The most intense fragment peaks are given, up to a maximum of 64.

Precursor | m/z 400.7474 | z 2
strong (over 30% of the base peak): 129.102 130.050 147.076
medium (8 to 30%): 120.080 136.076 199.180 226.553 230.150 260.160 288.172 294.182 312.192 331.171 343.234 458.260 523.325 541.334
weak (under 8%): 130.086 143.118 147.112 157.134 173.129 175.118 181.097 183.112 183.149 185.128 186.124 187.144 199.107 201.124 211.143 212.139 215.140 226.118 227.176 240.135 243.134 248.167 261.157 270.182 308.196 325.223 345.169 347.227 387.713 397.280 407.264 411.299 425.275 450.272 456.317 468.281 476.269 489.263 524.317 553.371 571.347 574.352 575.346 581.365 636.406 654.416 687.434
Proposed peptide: TKLPTIQ
Assignment confidence: fairly high
Elemental formula: C36H65N9O11 | Precursor error: -0.1 ppm | Share of listed intensity explained: 55% | Bonds covered: 4 of 6 | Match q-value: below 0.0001 | Organism: Fervidobacterium pennivorans | Neutral mass: 799.480 Da | Order not fixed by the main ion series: T1-K2, P4-T5
What each peak is: y1 at 147.08 | y2 at 260.16 | y4 at 458.26 | y5 at 571.35 | b2 at 230.15 | b3 at 343.23 | b5 at 541.33 | b6 at 654.42 | y1-NH3 at 130.05 | y2-NH3 at 243.13 | b2-H2O at 212.14 | b3-H2O at 325.22 | b5-H2O at 523.33 | b6-H2O at 636.41 | PT-H2O internal at 181.10 | LP-CO internal at 183.15 | TI-CO internal at 187.14 | PT internal at 199.11 | LP internal at 211.14 | TI internal at 215.14 | LPT-H2O internal at 294.18 | LPT internal at 312.19 | LPTI internal at 425.28

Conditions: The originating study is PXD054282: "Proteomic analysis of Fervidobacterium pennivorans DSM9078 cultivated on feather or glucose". The analysed material came from Fervidobacterium pennivorans DSM 9078. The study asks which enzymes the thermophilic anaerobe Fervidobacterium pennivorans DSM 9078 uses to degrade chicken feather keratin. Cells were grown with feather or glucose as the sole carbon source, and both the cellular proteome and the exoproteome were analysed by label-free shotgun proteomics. Experimental condition: strain: DSM 9078; genome: CP003260. Peptides were produced with trypsin as the protease. Instrument used: Orbitrap Exploris 480.